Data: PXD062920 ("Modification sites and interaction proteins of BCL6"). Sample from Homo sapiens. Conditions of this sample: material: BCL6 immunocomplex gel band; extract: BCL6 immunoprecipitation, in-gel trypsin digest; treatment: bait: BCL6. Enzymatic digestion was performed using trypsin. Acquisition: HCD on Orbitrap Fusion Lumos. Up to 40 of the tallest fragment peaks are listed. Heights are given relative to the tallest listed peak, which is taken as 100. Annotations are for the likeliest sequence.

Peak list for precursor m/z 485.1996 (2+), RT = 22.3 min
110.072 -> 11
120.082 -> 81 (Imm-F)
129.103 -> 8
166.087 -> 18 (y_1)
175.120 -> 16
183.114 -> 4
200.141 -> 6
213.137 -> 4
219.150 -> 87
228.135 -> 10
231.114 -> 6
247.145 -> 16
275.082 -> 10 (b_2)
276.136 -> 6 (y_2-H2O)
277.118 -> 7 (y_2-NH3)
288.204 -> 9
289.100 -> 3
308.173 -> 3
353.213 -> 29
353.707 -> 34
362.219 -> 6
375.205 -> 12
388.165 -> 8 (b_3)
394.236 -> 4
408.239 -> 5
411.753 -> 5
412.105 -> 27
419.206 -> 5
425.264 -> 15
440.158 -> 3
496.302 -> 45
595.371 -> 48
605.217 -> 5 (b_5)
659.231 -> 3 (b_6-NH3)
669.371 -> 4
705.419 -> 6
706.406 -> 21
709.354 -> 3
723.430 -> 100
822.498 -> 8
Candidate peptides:
  C(cam)NIC(cam)GAQF 0.60
  another sequence or form 0.40
Precursor neutral mass: 968.385 Da